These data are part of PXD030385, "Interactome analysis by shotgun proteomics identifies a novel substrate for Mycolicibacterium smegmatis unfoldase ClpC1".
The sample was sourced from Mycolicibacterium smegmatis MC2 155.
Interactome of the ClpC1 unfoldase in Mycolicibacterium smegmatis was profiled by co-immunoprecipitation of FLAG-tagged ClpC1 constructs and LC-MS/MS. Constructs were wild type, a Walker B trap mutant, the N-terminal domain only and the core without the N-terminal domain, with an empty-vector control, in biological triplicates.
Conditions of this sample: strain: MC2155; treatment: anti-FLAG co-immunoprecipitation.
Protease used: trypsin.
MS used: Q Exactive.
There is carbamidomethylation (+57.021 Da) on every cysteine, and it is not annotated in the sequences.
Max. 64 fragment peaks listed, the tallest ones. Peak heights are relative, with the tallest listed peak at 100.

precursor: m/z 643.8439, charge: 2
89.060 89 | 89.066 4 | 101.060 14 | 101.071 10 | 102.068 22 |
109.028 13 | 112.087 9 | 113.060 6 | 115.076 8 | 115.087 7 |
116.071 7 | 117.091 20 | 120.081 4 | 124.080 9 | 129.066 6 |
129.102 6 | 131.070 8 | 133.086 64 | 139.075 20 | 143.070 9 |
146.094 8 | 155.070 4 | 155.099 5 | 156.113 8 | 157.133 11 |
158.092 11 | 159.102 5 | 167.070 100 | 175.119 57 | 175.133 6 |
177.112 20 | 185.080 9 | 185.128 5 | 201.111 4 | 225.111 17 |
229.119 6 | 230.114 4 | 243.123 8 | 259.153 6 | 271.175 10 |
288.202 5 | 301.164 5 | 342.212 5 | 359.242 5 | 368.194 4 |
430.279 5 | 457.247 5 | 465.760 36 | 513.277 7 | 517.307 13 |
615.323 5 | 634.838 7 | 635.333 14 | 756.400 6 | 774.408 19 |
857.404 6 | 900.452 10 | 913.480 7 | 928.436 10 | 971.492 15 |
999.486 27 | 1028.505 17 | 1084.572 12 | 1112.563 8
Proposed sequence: GAIDREQSAAIR
Certainty: near certain, 99%
Other candidates: none
Modified residues: none; Chemical formula: C52H91N19O19; Theoretical neutral mass: 1285.6739 Da; Precursor error: -0.5 ppm; Intensity explained: 39%; Cleavages seen: 9 of 11; Order taken from the database: I3-D4, E6-Q7
Assigned peaks: 175.119 y(1); 465.760 y(8)++; 999.486 b(10); 774.408 y(7); 1028.505 y(9)-NH3; 971.492 a(10); 635.333 p-NH3++; 517.307 y(5); 1084.572 a(11); 158.092 y(1)-NH3; 271.175 y(2)-NH3; 900.452 a(9); 101.071 a(2); 928.436 b(9); 112.087 immonium R-NH3; 1112.563 b(11); 634.838 p-H2O++; 913.480 y(8)-NH3; 513.277 b(5); 129.066 b(2); 756.400 y(7)-H2O; 857.404 b(8); 615.323 y(11)++; 457.247 y(8)-NH3++; 342.212 y(3)-NH3; 430.279 y(4); 359.242 y(3); 288.202 y(2); 230.114 int(SAA)